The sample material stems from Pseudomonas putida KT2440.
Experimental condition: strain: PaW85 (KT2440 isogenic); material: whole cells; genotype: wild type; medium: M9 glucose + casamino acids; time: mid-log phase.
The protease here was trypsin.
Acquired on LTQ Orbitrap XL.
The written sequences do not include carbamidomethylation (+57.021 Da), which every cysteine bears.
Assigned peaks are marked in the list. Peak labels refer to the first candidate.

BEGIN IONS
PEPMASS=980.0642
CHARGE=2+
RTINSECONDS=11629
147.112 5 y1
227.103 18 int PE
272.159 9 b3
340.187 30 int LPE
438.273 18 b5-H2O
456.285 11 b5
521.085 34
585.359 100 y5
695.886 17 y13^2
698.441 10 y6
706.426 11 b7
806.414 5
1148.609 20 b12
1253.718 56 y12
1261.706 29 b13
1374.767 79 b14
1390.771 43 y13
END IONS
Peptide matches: {"AISIALHGNAAEILPELVK": 0.90}
Calculated mass: 1958.1201 Da
Matched intensity: 92%
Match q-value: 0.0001
Species: Pseudomonas putida
Observed mass: 1958.114 Da